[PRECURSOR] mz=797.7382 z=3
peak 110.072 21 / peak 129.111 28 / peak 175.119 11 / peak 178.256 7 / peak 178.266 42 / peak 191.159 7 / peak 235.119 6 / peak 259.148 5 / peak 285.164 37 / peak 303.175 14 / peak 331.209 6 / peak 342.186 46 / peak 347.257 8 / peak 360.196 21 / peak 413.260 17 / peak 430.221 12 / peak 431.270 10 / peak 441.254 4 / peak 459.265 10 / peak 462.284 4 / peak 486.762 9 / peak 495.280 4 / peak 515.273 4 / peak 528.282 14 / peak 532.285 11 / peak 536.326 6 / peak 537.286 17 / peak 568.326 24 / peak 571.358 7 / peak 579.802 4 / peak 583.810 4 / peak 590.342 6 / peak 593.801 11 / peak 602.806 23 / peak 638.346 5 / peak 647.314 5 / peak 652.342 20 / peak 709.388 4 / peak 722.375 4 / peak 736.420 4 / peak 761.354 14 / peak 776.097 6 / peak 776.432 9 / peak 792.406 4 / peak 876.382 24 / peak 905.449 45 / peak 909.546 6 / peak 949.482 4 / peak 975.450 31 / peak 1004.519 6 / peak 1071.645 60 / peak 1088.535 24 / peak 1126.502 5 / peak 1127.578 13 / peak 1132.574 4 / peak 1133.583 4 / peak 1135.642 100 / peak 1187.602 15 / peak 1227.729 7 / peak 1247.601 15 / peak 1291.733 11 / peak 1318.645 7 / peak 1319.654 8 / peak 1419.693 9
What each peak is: 175.119 is y1 +R; 532.285 is y6; 647.314 is y7 +D; 761.354 is y8 +N; 876.382 is y9 +D; 975.450 is y10 +V; 1088.535 is y11 +I; 1187.602 is y12 +V; 1318.645 is y13 +M; 1419.693 is y14 +T; 1127.578 is y21(2+); 235.119 is b2 +HP; 722.375 is b6; 430.221 is b7(2+) +H; 486.762 is b8(2+) +L; 537.286 is b9(2+) +T; 602.806 is b10(2+) +M; 652.342 is b11(2+) +V; 528.282 is b9-18(2+); 593.801 is b10-18(2+); 110.072 is imm(H); 1319.654 is y13 M+1
Candidate peptides:
#1 HPARPYHLTMVIVDNDAAGSAR (confident)
Mods: none | Precursor mass error: +0.6 ppm | Bond coverage: 14 of 21 | Precursor neutral mass: 2390.193 Da

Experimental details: Taxon: Rhizobium etli CFN 42. enzyme=trypsin. Instrument: LTQ; fragmentation: HCD.